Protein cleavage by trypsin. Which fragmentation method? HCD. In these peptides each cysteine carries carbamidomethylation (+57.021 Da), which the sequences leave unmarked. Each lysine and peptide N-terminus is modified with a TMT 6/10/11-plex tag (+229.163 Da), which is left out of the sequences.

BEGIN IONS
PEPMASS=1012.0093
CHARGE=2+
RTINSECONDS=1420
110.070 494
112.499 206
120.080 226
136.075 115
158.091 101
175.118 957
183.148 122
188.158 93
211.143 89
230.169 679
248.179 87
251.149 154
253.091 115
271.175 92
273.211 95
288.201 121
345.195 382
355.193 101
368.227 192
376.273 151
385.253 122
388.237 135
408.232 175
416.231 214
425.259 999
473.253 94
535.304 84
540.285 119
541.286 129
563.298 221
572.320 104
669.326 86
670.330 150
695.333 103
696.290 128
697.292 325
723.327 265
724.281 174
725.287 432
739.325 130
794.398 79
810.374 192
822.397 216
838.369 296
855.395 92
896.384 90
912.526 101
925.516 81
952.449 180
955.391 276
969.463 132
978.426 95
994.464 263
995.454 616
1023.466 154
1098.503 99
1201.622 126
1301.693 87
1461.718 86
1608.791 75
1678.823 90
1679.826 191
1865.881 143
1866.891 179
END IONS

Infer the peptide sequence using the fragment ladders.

Taking the precursor at m/z 1012.0093 with its charge of 2+, we get a neutral mass of 2022.004 Da.

Series: y; read from: C-terminus; start: water plus a proton (19.018):
y1 175.118: +156.100 = R
y2 288.201: +113.083 = L/I
y3 385.253: +97.052 = P
y 925.516: +540.263 = an open gap
y 1201.622: +276.106 = possibly E + F
y 1678.823: +477.201 = an open gap
What is left from the last y ion to MH+: 344.19 = D with the terminal +229.16

Stepping through the b ions from the N-terminus, beginning from a proton (1.007):
b1 345.195: +344.188 = D with the terminal +229.16
b2 416.231: +71.036 = A
b3 563.298: +147.067 = F
b4 723.327: +160.029 = C(+57.02)
b5 822.397: +99.070 = V
b6 969.463: +147.066 = F
b7 1098.503: +129.040 = E

Combined: DAFCVFE{540.263}PLR. These steps give only the mass of each gap. Leu and Ile weigh the same, so both are written L.

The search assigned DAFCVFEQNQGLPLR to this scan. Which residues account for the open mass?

540.263 Da is QNQGL, whose residues add up to 540.266.
The peptide's calculated mass is 2022.020 Da.

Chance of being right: 0.99
Annotated peaks: 175.118 is y1; 288.201 is y2; 385.253 is y3; 925.516 is y8; 1201.622 is y10; 1678.823 is y14; 345.195 is b1; 416.231 is b2; 563.298 is b3; 723.327 is b4; 822.397 is b5; 969.463 is b6; 1098.503 is b7; 158.091 is y1-NH3; 271.175 is y2-NH3; 368.227 is y3-NH3; 388.237 is a2; 535.304 is a3; 695.333 is a4; 794.398 is a5; 120.080 is Imm-F; 230.169 is intact tag